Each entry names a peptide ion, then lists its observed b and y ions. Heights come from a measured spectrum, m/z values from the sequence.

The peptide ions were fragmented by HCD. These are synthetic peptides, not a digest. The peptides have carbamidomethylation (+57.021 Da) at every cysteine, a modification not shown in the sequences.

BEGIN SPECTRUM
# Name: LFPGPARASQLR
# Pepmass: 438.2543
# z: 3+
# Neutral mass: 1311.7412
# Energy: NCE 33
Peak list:
Mz 175.119 Int 50 [y1]
Mz 261.160 Int 30 [b2]
Mz 449.764 Int 140 [y8++]
Mz 478.275 Int 310 [y9++]
Mz 526.802 Int 999 [y10++]
Mz 574.331 Int 30 [y5]
Mz 600.336 Int 30 [y11++]
END SPECTRUM

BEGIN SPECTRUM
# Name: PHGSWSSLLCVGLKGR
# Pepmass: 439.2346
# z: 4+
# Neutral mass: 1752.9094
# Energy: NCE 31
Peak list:
Mz 175.119 Int 80 [y1]
Mz 232.140 Int 120 [y2]
Mz 235.119 Int 260 [b2]
Mz 283.130 Int 30 [b5++]
Mz 292.140 Int 30 [b3]
Mz 315.208 Int 130 [y6++]
Mz 360.235 Int 140 [y3]
Mz 379.172 Int 150 [b4]
Mz 395.224 Int 629 [y7++]
Mz 451.766 Int 999 [y8++]
Mz 473.319 Int 100 [y4]
Mz 508.308 Int 280 [y9++]
Mz 530.341 Int 909 [y5]
Mz 551.824 Int 320 [y10++]
Mz 565.252 Int 100 [b5]
Mz 595.340 Int 90 [y11++]
Mz 629.409 Int 709 [y6]
Mz 739.316 Int 30 [b7]
Mz 789.440 Int 629 [y7]
Mz 902.524 Int 250 [y8]
END SPECTRUM

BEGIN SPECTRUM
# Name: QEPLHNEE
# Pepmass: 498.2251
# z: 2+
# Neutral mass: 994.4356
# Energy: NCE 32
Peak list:
Mz 148.060 Int 250 [y1]
Mz 258.108 Int 270 [b2]
Mz 369.674 Int 440 [y6++]
Mz 391.146 Int 120 [y3]
Mz 424.698 Int 50 [b7++]
Mz 528.205 Int 659 [y4]
Mz 641.289 Int 170 [y5]
Mz 738.342 Int 999 [y6]
END SPECTRUM

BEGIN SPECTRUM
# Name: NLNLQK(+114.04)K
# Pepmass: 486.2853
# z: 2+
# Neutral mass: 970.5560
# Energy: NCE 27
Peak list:
Mz 147.113 Int 80 [y1]
Mz 228.134 Int 290 [b2]
Mz 342.177 Int 280 [b3]
Mz 372.722 Int 30 [y5++]
Mz 389.251 Int 120 [y2]
Mz 429.264 Int 240 [y6++]
Mz 455.261 Int 60 [b4]
Mz 517.309 Int 220 [y3]
Mz 583.320 Int 20 [b5]
Mz 630.393 Int 350 [y4]
Mz 744.436 Int 999 [y5]
Mz 825.458 Int 50 [b6]
Mz 857.520 Int 80 [y6]
END SPECTRUM

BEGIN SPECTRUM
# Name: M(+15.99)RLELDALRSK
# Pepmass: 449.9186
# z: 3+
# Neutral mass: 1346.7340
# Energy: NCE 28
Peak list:
Mz 147.113 Int 54 [y1]
Mz 234.145 Int 40 [y2]
Mz 252.169 Int 40 [y4++]
Mz 273.639 Int 162 [b4++]
Mz 287.687 Int 580 [y5++]
Mz 304.144 Int 40 [b2]
Mz 330.181 Int 27 [b5++]
Mz 345.201 Int 216 [y6++]
Mz 387.694 Int 135 [b6++]
Mz 390.246 Int 189 [y3]
Mz 401.743 Int 135 [y7++]
Mz 417.228 Int 108 [b3]
Mz 503.330 Int 446 [y4]
Mz 522.806 Int 13 [y9++]
Mz 546.270 Int 999 [b4]
Mz 557.805 Int 54 [b9++]
Mz 574.367 Int 580 [y5]
Mz 600.857 Int 27 [y10++]
Mz 601.322 Int 67 [b10++]
Mz 659.354 Int 175 [b5]
Mz 689.394 Int 688 [y6]
Mz 774.381 Int 297 [b6]
Mz 802.478 Int 81 [y7]
Mz 845.419 Int 54 [b7]
END SPECTRUM

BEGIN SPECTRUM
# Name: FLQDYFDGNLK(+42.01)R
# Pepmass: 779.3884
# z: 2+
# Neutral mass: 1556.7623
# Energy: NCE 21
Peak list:
Mz 175.119 Int 180 [y1]
Mz 261.160 Int 220 [b2]
Mz 345.224 Int 140 [y2]
Mz 389.218 Int 250 [b3]
Mz 446.238 Int 10 [y7++]
Mz 458.309 Int 90 [y3]
Mz 504.245 Int 220 [b4]
Mz 572.352 Int 50 [y4]
Mz 629.373 Int 310 [y5]
Mz 649.312 Int 999 [y10++]
Mz 667.309 Int 260 [b5]
Mz 705.854 Int 150 [y11++]
Mz 744.400 Int 440 [y6]
Mz 814.377 Int 120 [b6]
Mz 891.468 Int 639 [y7]
Mz 929.404 Int 100 [b7]
Mz 986.425 Int 10 [b8]
Mz 1054.532 Int 240 [y8]
Mz 1100.468 Int 20 [b9]
Mz 1169.559 Int 430 [y9]
Mz 1213.552 Int 40 [b10]
Mz 1297.617 Int 190 [y10]
Mz 1383.658 Int 60 [b11]
END SPECTRUM

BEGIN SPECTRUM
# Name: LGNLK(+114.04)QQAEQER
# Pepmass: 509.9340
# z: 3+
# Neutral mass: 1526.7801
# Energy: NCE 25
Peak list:
Mz 171.113 Int 190 [b2]
Mz 175.119 Int 90 [y1]
Mz 281.135 Int 20 [y4++]
Mz 285.156 Int 360 [b3]
Mz 304.162 Int 90 [y2]
Mz 316.654 Int 50 [y5++]
Mz 320.692 Int 80 [b5++]
Mz 380.683 Int 60 [y6++]
Mz 384.722 Int 160 [b6++]
Mz 398.240 Int 150 [b4]
Mz 432.220 Int 350 [y3]
Mz 444.712 Int 110 [y7++]
Mz 448.751 Int 110 [b7++]
Mz 484.270 Int 100 [b8++]
Mz 561.263 Int 799 [y4]
Mz 565.781 Int 460 [y8++]
Mz 622.323 Int 220 [y9++]
Mz 632.300 Int 999 [y5]
Mz 640.378 Int 230 [b5]
Mz 679.345 Int 330 [y10++]
Mz 707.855 Int 729 [y11++]
Mz 760.358 Int 460 [y6]
Mz 768.436 Int 130 [b6]
Mz 888.417 Int 210 [y7]
Mz 896.495 Int 20 [b7]
Mz 1130.555 Int 20 [y8]
END SPECTRUM

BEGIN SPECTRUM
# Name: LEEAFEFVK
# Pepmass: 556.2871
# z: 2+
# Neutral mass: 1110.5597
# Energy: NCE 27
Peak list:
Mz 147.113 Int 70 [y1]
Mz 243.134 Int 729 [b2]
Mz 246.181 Int 40 [y2]
Mz 335.184 Int 10 [y5++]
Mz 370.703 Int 10 [y6++]
Mz 372.177 Int 100 [b3]
Mz 393.250 Int 90 [y3]
Mz 443.214 Int 30 [b4]
Mz 499.745 Int 10 [y8++]
Mz 522.292 Int 90 [y4]
Mz 669.361 Int 160 [y5]
Mz 740.398 Int 270 [y6]
Mz 869.440 Int 999 [y7]
Mz 998.483 Int 270 [y8]
END SPECTRUM

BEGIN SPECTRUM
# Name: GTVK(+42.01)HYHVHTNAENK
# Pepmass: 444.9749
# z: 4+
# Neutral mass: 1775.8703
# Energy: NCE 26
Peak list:
Mz 131.081 Int 230 [y2++]
Mz 147.113 Int 80 [y1]
Mz 159.076 Int 170 [b2]
Mz 261.156 Int 210 [y2]
Mz 338.667 Int 60 [y6++]
Mz 390.198 Int 50 [y3]
Mz 404.863 Int 60 [y10+++]
Mz 407.196 Int 70 [y7++]
Mz 433.219 Int 40 [b7++]
Mz 439.555 Int 40 [b11+++]
Mz 450.550 Int 130 [y11+++]
Mz 456.730 Int 60 [y8++]
Mz 461.235 Int 140 [y4]
Mz 463.234 Int 30 [b12+++]
Mz 507.252 Int 809 [y12+++]
Mz 525.260 Int 110 [y9++]
Mz 540.274 Int 999 [y13+++]
Mz 544.262 Int 30 [b14+++]
Mz 551.283 Int 60 [b9++]
Mz 573.957 Int 60 [y14+++]
Mz 575.278 Int 120 [y5]
Mz 606.791 Int 150 [y10++]
Mz 658.828 Int 30 [b11++]
Mz 675.321 Int 310 [y11++]
Mz 676.326 Int 160 [y6]
Mz 694.347 Int 40 [b12++]
Mz 758.868 Int 30 [b13++]
Mz 760.374 Int 80 [y12++]
Mz 813.385 Int 50 [y7]
Mz 912.453 Int 10 [y8]
Mz 964.500 Int 20 [b8]
Mz 1049.512 Int 10 [y9]
END SPECTRUM

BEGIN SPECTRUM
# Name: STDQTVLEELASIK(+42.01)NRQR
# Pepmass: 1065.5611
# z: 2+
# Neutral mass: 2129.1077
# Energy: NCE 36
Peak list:
Mz 175.119 Int 290 [y1]
Mz 189.087 Int 150 [b2]
Mz 303.178 Int 60 [y2]
Mz 304.114 Int 50 [b3]
Mz 432.173 Int 110 [b4]
Mz 533.220 Int 250 [b5]
Mz 564.336 Int 330 [y9++]
Mz 628.857 Int 280 [y10++]
Mz 632.289 Int 40 [b6]
Mz 693.378 Int 50 [y11++]
Mz 743.427 Int 40 [y5]
Mz 749.920 Int 100 [y12++]
Mz 799.455 Int 120 [y13++]
Mz 849.979 Int 100 [y14++]
Mz 914.008 Int 999 [y15++]
Mz 943.543 Int 40 [y7]
Mz 971.521 Int 120 [y16++]
Mz 1003.458 Int 50 [b9]
Mz 1014.580 Int 60 [y8]
Mz 1127.664 Int 110 [y9]
Mz 1256.707 Int 100 [y10]
Mz 1385.750 Int 40 [y11]
Mz 1498.834 Int 110 [y12]
END SPECTRUM

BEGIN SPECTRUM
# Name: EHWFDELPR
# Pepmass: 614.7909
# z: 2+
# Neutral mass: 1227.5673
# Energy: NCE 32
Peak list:
Mz 175.119 Int 50 [y1]
Mz 267.109 Int 839 [b2]
Mz 272.172 Int 180 [y2]
Mz 385.256 Int 150 [y3]
Mz 453.188 Int 240 [b3]
Mz 514.298 Int 360 [y4]
Mz 550.270 Int 190 [y8++]
Mz 629.325 Int 260 [y5]
Mz 715.283 Int 20 [b5]
Mz 776.394 Int 649 [y6]
Mz 844.326 Int 10 [b6]
Mz 962.473 Int 999 [y7]
END SPECTRUM

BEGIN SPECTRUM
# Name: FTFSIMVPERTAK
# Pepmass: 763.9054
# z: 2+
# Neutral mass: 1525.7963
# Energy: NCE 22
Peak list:
Mz 147.113 Int 80 [y1]
Mz 218.150 Int 20 [y2]
Mz 249.123 Int 70 [b2]
Mz 319.198 Int 20 [y3]
Mz 396.192 Int 20 [b3]
Mz 475.299 Int 60 [y4]
Mz 483.224 Int 120 [b4]
Mz 522.797 Int 20 [y9++]
Mz 566.313 Int 50 [y10++]
Mz 596.308 Int 90 [b5]
Mz 639.847 Int 360 [y11++]
Mz 655.334 Int 20 [b11++]
Mz 690.371 Int 80 [y12++]
Mz 690.853 Int 60 [b12++]
Mz 701.394 Int 999 [y6]
Mz 727.348 Int 120 [b6]
Mz 800.462 Int 330 [y7]
Mz 826.417 Int 120 [b7]
Mz 931.503 Int 649 [y8]
Mz 1044.587 Int 140 [y9]
Mz 1131.619 Int 120 [y10]
Mz 1278.688 Int 50 [y11]
Mz 1309.661 Int 30 [b11]
Mz 1380.698 Int 70 [b12]
END SPECTRUM

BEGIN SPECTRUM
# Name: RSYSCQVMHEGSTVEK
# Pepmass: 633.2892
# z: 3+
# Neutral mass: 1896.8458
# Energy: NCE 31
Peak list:
Mz 147.113 Int 709 [y1]
Mz 276.155 Int 420 [y2]
Mz 327.637 Int 29 [b5++]
Mz 375.224 Int 87 [y3]
Mz 391.666 Int 275 [b6++]
Mz 407.204 Int 87 [b3]
Mz 441.200 Int 130 [b7++]
Mz 443.717 Int 492 [y8++]
Mz 494.236 Int 174 [b4]
Mz 509.237 Int 261 [y9++]
Mz 558.771 Int 29 [y10++]
Mz 575.250 Int 434 [b9++]
Mz 620.325 Int 478 [y6]
Mz 639.771 Int 680 [b10++]
Mz 654.266 Int 246 [b5]
Mz 668.282 Int 405 [b11++]
Mz 711.798 Int 391 [b12++]
Mz 749.368 Int 652 [y7]
Mz 762.322 Int 449 [b13++]
Mz 782.325 Int 825 [b6]
Mz 811.856 Int 304 [b14++]
Mz 871.380 Int 116 [y15++]
Mz 876.377 Int 724 [b15++]
Mz 881.393 Int 869 [b7]
Mz 886.427 Int 869 [y8]
Mz 1012.434 Int 999 [b8]
Mz 1017.467 Int 521 [y9]
Mz 1116.535 Int 87 [y10]
Mz 1149.493 Int 101 [b9]
END SPECTRUM